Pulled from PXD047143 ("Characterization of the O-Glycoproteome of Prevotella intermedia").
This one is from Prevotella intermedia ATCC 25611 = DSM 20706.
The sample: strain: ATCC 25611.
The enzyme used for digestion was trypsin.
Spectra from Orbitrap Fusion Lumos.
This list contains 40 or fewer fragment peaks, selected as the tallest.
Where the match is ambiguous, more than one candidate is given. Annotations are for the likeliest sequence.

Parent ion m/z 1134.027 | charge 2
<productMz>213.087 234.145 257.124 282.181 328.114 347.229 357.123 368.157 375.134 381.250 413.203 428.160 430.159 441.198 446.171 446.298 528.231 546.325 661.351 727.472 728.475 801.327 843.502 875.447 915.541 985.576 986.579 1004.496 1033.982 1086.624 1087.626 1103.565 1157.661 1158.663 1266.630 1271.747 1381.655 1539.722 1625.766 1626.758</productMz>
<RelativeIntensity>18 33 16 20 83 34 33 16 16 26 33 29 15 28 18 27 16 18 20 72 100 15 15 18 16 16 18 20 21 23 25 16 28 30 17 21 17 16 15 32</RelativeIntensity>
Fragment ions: y5 = 546.325 | y6 = 661.351 | y8 = 875.447 | y9 = 1004.496 | y10 = 1103.565 | y11 = 1266.630 | y12 = 1381.655 | y14 = 1539.722 | y15 = 1626.758 | y19^2 = 1033.982 | b4 = 413.203 | b5 = 528.231 | int PDD = 328.114 | int LPDD = 441.198
Rank 1: SLPDDISSADYVQ[Deamidated]DVDQSALK [near certain]
PTMs: deamidation on Q13
Elemental formula: C96H151N23O40
Monoisotopic mass: 2266.0489 Da
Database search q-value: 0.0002
Neutral mass: 2266.039 Da
Order taken from the database: S1-L2, P3-D4, S8-A9, D14-V15, Q17-K21